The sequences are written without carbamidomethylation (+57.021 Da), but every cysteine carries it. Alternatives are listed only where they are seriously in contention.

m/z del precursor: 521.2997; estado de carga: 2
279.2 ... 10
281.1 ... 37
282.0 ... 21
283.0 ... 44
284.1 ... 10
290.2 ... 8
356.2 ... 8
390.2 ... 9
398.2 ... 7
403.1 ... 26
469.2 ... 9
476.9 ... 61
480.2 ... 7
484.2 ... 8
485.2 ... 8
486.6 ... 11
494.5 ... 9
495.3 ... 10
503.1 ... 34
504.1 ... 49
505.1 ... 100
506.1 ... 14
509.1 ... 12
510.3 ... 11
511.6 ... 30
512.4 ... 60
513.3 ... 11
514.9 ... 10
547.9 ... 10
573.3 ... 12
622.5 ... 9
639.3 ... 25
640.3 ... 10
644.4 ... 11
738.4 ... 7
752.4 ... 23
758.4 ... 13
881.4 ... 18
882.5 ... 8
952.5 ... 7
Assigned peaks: p-H2O++ = 512.4; y4 = 403.1; b7 = 639.3; b8 = 752.4; b9 = 881.4; y8 = 758.4; y6 = 573.3; y7 = 644.4; b7 isotope = 640.3; b3 = 284.1; b5 = 469.2; y3 = 290.2; b9 isotope = 882.5; b4 = 398.2
Possible peptides:
- ALVNAGLIEAA: 99%
Modifications: none
Calculated monoisotopic mass: 1040.5866 Da
Share of listed intensity explained: 31%
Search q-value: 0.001
Observed mass: 1040.585 Da
Stretches of unproven order: A1-V3, G6-L7

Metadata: Protein cleavage by trypsin. Fragmentation method: CID. Fragment m/z values are accurate only to about 0.5.